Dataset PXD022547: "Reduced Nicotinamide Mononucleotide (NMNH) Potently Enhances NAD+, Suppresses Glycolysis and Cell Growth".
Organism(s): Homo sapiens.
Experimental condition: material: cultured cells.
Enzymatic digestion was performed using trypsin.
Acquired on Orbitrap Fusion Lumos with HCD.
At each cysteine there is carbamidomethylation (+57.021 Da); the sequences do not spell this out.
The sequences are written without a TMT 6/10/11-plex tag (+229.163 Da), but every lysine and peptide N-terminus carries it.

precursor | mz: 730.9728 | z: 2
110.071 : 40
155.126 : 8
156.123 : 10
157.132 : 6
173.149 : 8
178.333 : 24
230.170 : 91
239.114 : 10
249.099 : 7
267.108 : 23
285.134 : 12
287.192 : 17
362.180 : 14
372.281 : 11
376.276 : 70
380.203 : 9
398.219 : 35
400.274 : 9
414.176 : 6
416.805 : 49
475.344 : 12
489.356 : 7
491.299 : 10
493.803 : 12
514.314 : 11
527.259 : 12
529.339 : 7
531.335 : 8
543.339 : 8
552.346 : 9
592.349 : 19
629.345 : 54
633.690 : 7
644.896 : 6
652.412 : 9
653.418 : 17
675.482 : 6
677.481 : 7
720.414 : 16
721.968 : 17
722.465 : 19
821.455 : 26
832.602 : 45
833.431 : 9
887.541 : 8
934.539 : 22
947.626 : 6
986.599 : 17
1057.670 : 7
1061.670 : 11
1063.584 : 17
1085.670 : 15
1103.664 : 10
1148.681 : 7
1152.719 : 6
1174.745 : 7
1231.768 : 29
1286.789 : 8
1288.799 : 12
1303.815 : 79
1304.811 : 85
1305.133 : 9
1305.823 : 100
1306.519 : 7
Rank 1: GLNDKVK (0.99)
Modifications: only the fixed ones | Calculated monoisotopic mass: 1459.9331 Da | Error: -1.4 ppm | Matched intensity: 35% | Backbone bonds with an ion: 6 of 6 | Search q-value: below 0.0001 | Protein match: Trifunctional enzyme subunit alpha, mitochondrial (HADHA, P40939) | Observed mass: 1459.931 Da
Peak identities: 376.276 [y1]; 475.344 [y2]; 832.602 [y3]; 947.626 [y4]; 1061.670 [y5]; 531.335 [y5++]; 1174.745 [y6]; 287.192 [b1]; 400.274 [b2]; 514.314 [b3]; 629.345 [b4]; 986.599 [b5]; 493.803 [b5++]; 1085.670 [b6]; 543.339 [b6++]; 372.281 [a2]; 1057.670 [a6]; 721.968 [precursor-H2O++]; 722.465 [precursor-NH3++]; 230.170 [cleaved tag]